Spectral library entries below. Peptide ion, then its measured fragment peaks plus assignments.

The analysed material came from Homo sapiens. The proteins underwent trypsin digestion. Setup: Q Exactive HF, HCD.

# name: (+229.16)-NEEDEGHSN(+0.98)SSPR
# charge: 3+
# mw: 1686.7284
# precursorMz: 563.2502
            Peak m/z    RelativeIntensity           Annotation
--------------------------------------------------------------
             110.072                  999           immonium H
             110.075                   24
             115.087                   24
             124.911                   27
             140.082                   52
             157.061                   32
             158.092                   59               y1-NH3
             167.093                  119           int. GH-CO
             175.119                  113                   y1
             195.088                   76              int. GH
             208.283                   23
             208.288                  196
             208.294                   52
             208.298                   34
             208.302                   38
             208.310                   28
             212.139                   53
             225.098                   30              int. HS
             230.170                   89            whole tag
             230.176                   32
             255.145                  230               y2-NH3
             272.172                   86                   y2
             304.367                   34
             316.219                   22                   a1
             319.218                   23
             342.177                   23               y3-NH3
             344.213                   99                   b1
             359.203                   24                   y3
             384.175                   35            y7-H2O 2+
             404.173                   26
             416.224                   27
             428.225                   24               y4-H2O
             445.261                   81                   a2
             446.219                   37
             446.236                  398                   y4
             468.202                   24
             473.255                  154                   b2
             487.277                   43
             506.731                   23
             520.728                   29                b7 2+
             531.211                   32
             535.322                   49
             541.958                   67
             543.251                   24               y5-H2O
             561.263                  166                   y5
             570.315                   23
             574.304                   60                   a3
             602.297                  127                   b3
             613.260                   26
             630.284                   46               y6-H2O
             647.310                   57
             648.294                  289                   y6
             658.279                   34
             717.325                  502                   b4
             733.367                   58
             818.372                   67                   a5
             842.372                   47                   y8
             846.368                  175                   b5
             875.392                   28                   a6
             903.389                  190                   b6
             918.875                   23
             924.681                   22
            1207.492                   23
            1469.900                   28
Confidence: very high, 99%

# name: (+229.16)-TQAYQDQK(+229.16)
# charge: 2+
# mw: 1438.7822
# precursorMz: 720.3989
            Peak m/z    RelativeIntensity           Annotation
--------------------------------------------------------------
             136.076                   64           immonium Y
             173.150                   80
             175.156                   45
             176.160                  100
             186.153                   52
             188.160                  124
             208.349                   64
             208.356                   29
             229.167                   28
             230.170                  999            whole tag
             230.176                  151
             287.191                   81
             292.129                   26              int. YQ
             303.223                  176                   a1
             313.207                   42
             313.243                   25
             331.218                  278                   b1
             348.244                   31
             365.245                   53
             376.276                  206                   y1
             384.296                   28
             393.239                   41
             415.250                   41
             431.281                   78                   a2
             441.266                   70               b2-H2O
             455.333                  100
             459.276                  401                   b2
             486.323                   62               y2-H2O
             487.307                  144               y2-NH3
             502.318                  169                   a3
             504.334                  589                   y2
             507.283                   27
             530.313                  322                   b3
             566.320                   37
             619.361                  147                   y3
             645.358                   31
             665.381                  110                   a4
             688.377                  110
             693.376                  211                   b4
             710.402                   42
             730.392                   40               y4-NH3
             747.419                  108                   y4
             793.438                   41                   a5
             821.435                  110                   b5
             910.483                  131                   y5
             919.433                   36               b6-NH3
             921.420                   63
             936.462                  364                   b6
             953.488                   27
             981.519                  118                   y6
             983.515                   29
            1064.519                   44                   b7
            1065.509                   26
            1082.531                   41
            1092.550                   42               y7-NH3
            1109.578                   39                   y7
            1210.624                   52
            1217.614                  125
            1264.639                   36
            1265.637                   48
            1267.651                   27
            1281.663                   84
            1282.664                  152
            1284.671                   99
Confidence: very high, 99%

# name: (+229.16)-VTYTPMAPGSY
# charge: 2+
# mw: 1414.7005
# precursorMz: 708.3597
            Peak m/z    RelativeIntensity           Annotation
--------------------------------------------------------------
             110.072                  174
             115.087                   47
             120.081                  177
             136.076                  349           immonium Y
             141.102                   63           int. AP-CO
             145.061                  111              int. GS
             153.102                   44
             155.081                  891              int. PG
             159.092                  130
             165.055                   94
             169.097                   63              int. AP
             173.150                   55
             175.119                   55
             176.166                   75
             182.081                  560                   y1
             185.127                   45
             188.166                   60
             201.106                   57           int. PM-CO
             214.118                   98
             223.108                  159
             224.103                  117         int. PGS-H2O
             226.119                  111             int. APG
             229.100                   83              int. PM
             230.170                  602            whole tag
             230.177                  615
             242.113                  609             int. PGS
             248.181                   74
             251.103                  280               y2-H2O
             260.124                  108
             269.113                  371                   y2
             292.129                   45
             301.243                   83                   a1
             301.251                  173
             308.124                  189               y3-H2O
             326.135                   78                   y3
             329.237                  105                   b1
             329.245                  227
             376.275                  192
             384.296                   85
             386.266                   66
             405.177                  188               y4-H2O
             412.283                   73               b2-H2O
             423.187                  413                   y4
             430.293                  422                   b2
             463.307                   88
             529.324                  114
             549.328                   79
             565.359                  240                   a3
             575.343                  127               b3-H2O
             593.354                  556                   b3
             650.375                  275
             650.410                   52
             660.365                   73
             666.406                  223                   a4
             676.391                  492               b4-H2O
             694.401                  999                   b4
             729.452                   71
             747.428                   80
             773.446                   92               b5-H2O
             791.454                   51                   b5
             894.499                  225                   a6
             922.494                  271                   b6
             965.536                   46                   a7
             993.530                   60                   b7
Confidence: very high, 99%

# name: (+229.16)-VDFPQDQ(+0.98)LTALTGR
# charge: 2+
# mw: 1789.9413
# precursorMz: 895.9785
            Peak m/z    RelativeIntensity           Annotation
--------------------------------------------------------------
             110.072                  474
             115.087                   60
             120.081                  230           immonium F
             136.076                  168
             158.093                  117               y1-NH3
             175.119                  169                   y1
             185.127                  127              int. AL
             188.160                   53
             197.129                   79          int. LT-H2O
             199.108                   59
             201.124                   57
             208.208                  137
             215.139                   72              int. LT
             217.082                   71    int. DQ(+0.98)-CO
             226.119                   92              int. PQ
             227.103                   70
             229.118                   57
             230.170                  796            whole tag
             230.177                  162
             245.077                   93       int. DQ(+0.98)
             272.124                  271
             301.244                  200                   a1
             312.155                  142
             329.239                  194                   b1
             330.166                   84
             333.188                   58                   y3
             337.150                   54
             341.146                  171             int. PQD
             343.261                   64
             354.227                  129
             355.161                  200
             358.235                   56
             372.281                   48
             373.172                   59
             376.276                  108
             384.296                   70
             444.266                  999                   b2
             456.344                   73
             470.188                  175     int. PQDQ(+0.98)
             476.761                   76
             485.275                  215
             485.776                  276
             517.310                   62                   y5
             563.339                  142                   a3
             570.388                  335
             571.307                  135
             591.334                  302                   b3
             618.358                   54                   y6
             707.446                   76
             731.441                  125                   y7
             755.469                   69
             756.470                   78
             813.387                   64
             816.446                  101                   b5
             842.473                   52               y8-H2O
             860.483                  307                   y8
             931.473                  206                   b6
             975.509                   89                   y9
            1060.516                   96                   b7
            1200.622                  243                  y11
            1347.691                  288                  y12
            1462.721                   81                  y13
            1632.820                   61
            1633.824                  115
Confidence: very high, 99%